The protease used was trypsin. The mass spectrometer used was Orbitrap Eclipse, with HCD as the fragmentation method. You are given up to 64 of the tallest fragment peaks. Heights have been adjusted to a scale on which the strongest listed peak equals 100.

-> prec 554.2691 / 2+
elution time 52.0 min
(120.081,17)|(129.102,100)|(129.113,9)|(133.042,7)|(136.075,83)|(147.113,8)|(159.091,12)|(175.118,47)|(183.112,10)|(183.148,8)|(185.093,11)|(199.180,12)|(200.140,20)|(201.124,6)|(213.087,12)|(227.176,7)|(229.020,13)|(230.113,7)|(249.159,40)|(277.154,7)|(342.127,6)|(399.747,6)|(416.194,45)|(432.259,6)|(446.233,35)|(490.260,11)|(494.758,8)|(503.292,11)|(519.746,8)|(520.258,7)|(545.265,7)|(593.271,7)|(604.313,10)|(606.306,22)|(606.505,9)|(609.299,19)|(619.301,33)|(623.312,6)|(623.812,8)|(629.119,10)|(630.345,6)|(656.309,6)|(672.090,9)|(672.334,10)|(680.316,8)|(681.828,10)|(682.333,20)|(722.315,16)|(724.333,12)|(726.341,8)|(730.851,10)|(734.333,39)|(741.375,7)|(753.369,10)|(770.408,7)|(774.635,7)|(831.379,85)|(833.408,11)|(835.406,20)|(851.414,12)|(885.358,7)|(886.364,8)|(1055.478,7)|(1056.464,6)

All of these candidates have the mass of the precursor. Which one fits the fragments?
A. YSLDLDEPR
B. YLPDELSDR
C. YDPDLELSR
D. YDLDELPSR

Answer B: YLPDELSDR. Series b and y, matched ions: 1 for A, 7 for B, 1 for C and 1 for D.

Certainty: very high, 99%
Assigned peaks:
129.113	imm(R)
136.075	imm(Y)
175.118	y1
249.159	a2
277.154	b2
342.127	internal-PDE
416.194	y7^2
490.260	y4
545.265	precursor-18^2
619.301	y5
734.333	y6
831.379	y7